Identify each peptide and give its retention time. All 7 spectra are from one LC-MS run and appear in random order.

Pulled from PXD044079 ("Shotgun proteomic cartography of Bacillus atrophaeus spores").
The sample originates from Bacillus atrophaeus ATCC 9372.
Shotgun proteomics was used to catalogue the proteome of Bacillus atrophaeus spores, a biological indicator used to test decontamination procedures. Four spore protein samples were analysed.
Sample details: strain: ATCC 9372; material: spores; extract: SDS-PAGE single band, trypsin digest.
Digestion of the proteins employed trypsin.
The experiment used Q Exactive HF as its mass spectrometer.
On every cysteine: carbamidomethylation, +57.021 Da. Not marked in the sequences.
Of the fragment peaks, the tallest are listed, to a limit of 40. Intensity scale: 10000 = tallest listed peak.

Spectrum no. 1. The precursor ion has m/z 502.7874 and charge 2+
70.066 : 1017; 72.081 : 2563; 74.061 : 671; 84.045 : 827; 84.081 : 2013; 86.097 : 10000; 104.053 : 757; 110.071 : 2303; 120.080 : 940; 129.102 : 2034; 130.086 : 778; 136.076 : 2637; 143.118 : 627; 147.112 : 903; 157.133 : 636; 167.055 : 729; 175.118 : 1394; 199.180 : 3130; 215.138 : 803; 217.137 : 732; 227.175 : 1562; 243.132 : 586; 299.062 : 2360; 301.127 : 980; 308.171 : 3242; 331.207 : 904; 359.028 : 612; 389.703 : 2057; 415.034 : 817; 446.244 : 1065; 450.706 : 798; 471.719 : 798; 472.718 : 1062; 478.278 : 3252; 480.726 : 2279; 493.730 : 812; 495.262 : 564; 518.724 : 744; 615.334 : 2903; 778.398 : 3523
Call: LLYHFGVR
Est. probability: 0.99
Fragment annotation: {"72.08": "immonium V", "86.10": "immonium L/I", "110.07": "immonium H", "120.08": "immonium F", "136.08": "immonium Y", "175.12": "y1", "199.18": "a2", "227.18": "b2", "301.13": "YH internal", "308.17": "y5++", "331.21": "y3", "389.70": "y6++", "446.24": "y7++", "478.28": "y4", "615.33": "y5", "778.40": "y6"}
Eluted at 62.3 min

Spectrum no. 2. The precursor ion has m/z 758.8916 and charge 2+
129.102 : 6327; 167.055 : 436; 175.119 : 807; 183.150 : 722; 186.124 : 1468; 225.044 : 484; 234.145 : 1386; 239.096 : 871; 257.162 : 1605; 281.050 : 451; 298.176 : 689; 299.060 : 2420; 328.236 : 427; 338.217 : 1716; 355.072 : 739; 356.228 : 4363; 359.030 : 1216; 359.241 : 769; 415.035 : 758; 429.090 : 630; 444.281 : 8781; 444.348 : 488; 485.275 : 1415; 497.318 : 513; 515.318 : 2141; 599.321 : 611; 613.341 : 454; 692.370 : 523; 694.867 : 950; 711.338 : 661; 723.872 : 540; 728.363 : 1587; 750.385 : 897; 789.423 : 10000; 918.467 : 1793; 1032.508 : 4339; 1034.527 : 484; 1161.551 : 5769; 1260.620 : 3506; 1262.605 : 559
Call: AGKVENEPGFEAIR
Est. probability: 0.99
Fragment annotation: {"175.12": "y1", "186.12": "GK internal", "257.16": "b3", "328.24": "a4", "338.22": "b4-H2O", "356.23": "b4", "359.24": "y3", "485.28": "b5", "599.32": "b6", "692.37": "y6", "694.87": "y12++", "711.34": "b7-NH3", "728.36": "b7", "750.39": "p-NH3++", "789.42": "y7", "918.47": "y8", "1032.51": "y9", "1161.55": "y10", "1260.62": "y11"}
Eluted at 50.1 min

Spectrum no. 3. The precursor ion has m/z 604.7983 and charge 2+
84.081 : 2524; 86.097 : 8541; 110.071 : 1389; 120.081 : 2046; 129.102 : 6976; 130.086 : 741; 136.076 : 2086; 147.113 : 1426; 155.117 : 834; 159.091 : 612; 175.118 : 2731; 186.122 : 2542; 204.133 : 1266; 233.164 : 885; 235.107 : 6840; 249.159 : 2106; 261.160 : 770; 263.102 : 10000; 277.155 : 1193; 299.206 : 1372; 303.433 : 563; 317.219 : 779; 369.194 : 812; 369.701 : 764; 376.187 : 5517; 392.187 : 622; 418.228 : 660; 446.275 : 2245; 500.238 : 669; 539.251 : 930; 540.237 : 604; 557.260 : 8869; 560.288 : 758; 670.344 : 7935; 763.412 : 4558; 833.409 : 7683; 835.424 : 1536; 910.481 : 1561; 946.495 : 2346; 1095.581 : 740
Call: DFLYIGMGHR
Est. probability: 0.99
Fragment annotation: {"86.10": "immonium L/I", "110.07": "immonium H", "120.08": "immonium F", "136.08": "immonium Y", "175.12": "y1", "233.16": "FL-CO internal", "235.11": "a2", "249.16": "LY-CO internal", "261.16": "FL internal", "263.10": "b2", "277.16": "LY internal", "369.19": "y3", "376.19": "b3", "500.24": "y4", "539.25": "b4", "540.24": "y5-NH3", "557.26": "y5", "670.34": "y6", "833.41": "y7", "946.50": "y8"}
Eluted at 88.3 min

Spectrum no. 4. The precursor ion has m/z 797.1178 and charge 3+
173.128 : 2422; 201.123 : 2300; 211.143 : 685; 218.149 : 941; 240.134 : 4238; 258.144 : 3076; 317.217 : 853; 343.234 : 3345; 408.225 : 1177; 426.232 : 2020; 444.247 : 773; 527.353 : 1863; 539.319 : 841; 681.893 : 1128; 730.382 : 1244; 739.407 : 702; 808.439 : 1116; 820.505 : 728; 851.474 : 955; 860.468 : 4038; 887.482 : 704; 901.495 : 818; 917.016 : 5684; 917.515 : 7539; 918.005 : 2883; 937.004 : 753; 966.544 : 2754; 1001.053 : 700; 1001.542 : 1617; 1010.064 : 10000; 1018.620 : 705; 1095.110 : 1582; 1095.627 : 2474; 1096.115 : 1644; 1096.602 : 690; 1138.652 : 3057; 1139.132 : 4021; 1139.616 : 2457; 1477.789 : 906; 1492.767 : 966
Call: ISGISVIELDQTDVVRHPLVAK
Est. probability: 0.99
Fragment annotation: {"173.13": "a2", "201.12": "b2", "211.14": "PL internal", "218.15": "y2", "240.13": "b3-H2O", "258.14": "b3", "317.22": "y3", "527.35": "y5", "539.32": "b6-H2O", "681.89": "y12++", "739.41": "y13++", "820.51": "y7", "860.47": "y15++", "917.02": "y16++", "917.52": "y16++ 13C", "966.54": "y17++", "1001.05": "y18-H2O++", "1001.54": "y18-NH3++", "1010.06": "y18++", "1095.11": "y20++"}
Eluted at 96.7 min

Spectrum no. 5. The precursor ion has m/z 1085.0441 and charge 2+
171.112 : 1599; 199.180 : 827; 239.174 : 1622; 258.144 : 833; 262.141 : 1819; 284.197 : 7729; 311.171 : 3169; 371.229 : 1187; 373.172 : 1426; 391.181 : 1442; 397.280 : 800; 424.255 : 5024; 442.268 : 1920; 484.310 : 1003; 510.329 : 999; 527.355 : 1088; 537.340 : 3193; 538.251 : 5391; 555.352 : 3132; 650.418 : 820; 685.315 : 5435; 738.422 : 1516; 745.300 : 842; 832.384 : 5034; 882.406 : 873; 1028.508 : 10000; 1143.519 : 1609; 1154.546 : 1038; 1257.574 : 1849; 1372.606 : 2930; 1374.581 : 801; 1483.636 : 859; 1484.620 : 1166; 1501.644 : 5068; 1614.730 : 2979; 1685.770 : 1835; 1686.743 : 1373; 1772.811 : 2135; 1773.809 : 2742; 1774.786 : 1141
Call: GLLLSAIEDNDPVFFFEDK
Est. probability: 0.99
Fragment annotation: {"171.11": "b2", "262.14": "y2", "284.20": "b3", "373.17": "y3-H2O", "391.18": "y3", "397.28": "b4", "484.31": "b5", "527.36": "a6", "537.34": "b6-H2O", "538.25": "y4", "555.35": "b6", "650.42": "b7-H2O", "685.32": "y5", "832.38": "y6", "1028.51": "y8", "1143.52": "y9", "1257.57": "y10", "1372.61": "y11", "1483.64": "y12-H2O", "1484.62": "y12-NH3", "1501.64": "y12", "1614.73": "y13", "1685.77": "y14", "1772.81": "y15", "1773.81": "y15 13C"}
Eluted at 122.5 min

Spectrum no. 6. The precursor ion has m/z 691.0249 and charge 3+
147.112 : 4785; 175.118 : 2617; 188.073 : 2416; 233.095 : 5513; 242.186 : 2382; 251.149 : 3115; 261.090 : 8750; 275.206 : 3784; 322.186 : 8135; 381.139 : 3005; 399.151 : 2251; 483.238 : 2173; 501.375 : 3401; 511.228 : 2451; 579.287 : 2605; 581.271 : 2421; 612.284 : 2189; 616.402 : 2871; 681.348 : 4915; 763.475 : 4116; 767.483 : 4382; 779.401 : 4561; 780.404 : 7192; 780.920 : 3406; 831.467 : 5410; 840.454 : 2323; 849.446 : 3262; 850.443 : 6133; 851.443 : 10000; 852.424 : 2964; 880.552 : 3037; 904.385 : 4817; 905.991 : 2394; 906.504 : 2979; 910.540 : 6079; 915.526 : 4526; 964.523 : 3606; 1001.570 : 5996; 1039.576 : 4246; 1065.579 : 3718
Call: MELHTYEKEFFDLLKK
Est. probability: 0.99
Fragment annotation: {"147.11": "y1", "233.10": "a2", "242.19": "LK internal", "251.15": "LH internal", "261.09": "b2", "275.21": "y2", "483.24": "a4", "501.38": "y4", "511.23": "b4", "581.27": "b9++", "612.28": "b5", "616.40": "y5", "763.48": "y6", "780.92": "y12++", "840.45": "y13-H2O++", "849.45": "y13++", "904.39": "b7", "905.99": "y14++", "910.54": "y7", "1039.58": "y8"}
Eluted at 106.8 min

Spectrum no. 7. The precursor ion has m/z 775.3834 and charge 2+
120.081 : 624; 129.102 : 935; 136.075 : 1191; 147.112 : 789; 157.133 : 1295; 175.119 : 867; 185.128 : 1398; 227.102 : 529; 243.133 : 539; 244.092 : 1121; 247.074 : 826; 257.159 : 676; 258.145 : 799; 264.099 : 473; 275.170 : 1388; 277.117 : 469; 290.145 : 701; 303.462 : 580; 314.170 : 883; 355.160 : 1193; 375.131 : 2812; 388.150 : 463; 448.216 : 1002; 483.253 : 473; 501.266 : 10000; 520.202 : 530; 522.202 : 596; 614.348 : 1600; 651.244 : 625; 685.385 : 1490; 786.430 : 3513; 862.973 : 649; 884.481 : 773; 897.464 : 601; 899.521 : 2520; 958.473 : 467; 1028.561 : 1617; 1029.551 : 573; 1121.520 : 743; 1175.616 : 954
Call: MDQFEITALPEQK
Est. probability: 0.99
Fragment annotation: {"120.08": "immonium F", "129.10": "y1-H2O", "147.11": "y1", "157.13": "AL-CO internal", "185.13": "AL internal", "227.10": "PE internal", "243.13": "EI internal", "244.09": "DQ internal", "247.07": "b2", "257.16": "y2-H2O", "258.15": "y2-NH3", "275.17": "y2", "277.12": "FE internal", "355.16": "PEQ internal", "375.13": "b3", "483.25": "y4-H2O", "501.27": "y4", "520.20": "DQFE internal", "522.20": "b4", "614.35": "y5", "651.24": "b5", "685.39": "y6", "786.43": "y7", "899.52": "y8", "1028.56": "y9", "1175.62": "y10"}
Eluted at 95.6 min